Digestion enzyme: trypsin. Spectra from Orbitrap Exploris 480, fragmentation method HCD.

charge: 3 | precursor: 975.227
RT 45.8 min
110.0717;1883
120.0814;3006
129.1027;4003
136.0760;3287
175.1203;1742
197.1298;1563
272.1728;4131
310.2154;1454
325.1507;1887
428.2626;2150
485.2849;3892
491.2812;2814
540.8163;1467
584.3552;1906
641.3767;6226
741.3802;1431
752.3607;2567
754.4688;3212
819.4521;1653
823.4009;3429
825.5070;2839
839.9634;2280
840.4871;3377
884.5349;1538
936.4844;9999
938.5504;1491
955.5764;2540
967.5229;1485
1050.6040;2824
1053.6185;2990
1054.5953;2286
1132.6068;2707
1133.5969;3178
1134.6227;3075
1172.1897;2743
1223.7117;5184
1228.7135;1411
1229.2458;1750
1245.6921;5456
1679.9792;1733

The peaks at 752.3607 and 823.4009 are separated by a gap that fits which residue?
A difference of 71.0402 is observed; it matches alanine (A), residue mass 71.0371.

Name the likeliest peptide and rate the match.
LSDEAHVAIPVIPTGSIGLDLALGVGGVPR - 0.90

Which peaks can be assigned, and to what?
110.0717 imm H
175.1203 y1+
197.1298 int. PV
272.1728 y2+
310.2154 int. IPV
428.2626 y4+
485.2849 y5+
584.3552 y6+
641.3767 y7+
752.3607 b7+
754.4688 y8+
823.4009 b8+
825.5070 y9+
936.4844 b9+
1053.6185 y11+
1132.6068 b11+
1223.7117 y13+
1245.6921 b12+

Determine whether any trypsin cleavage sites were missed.
None present.

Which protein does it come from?
Protein RecA (recA, P62214, Nitratidesulfovibrio vulgaris), residues 36 to 65.

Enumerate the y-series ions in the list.
y1, y2, y4, y5, y6, y7, y8, y9, y11 and y13.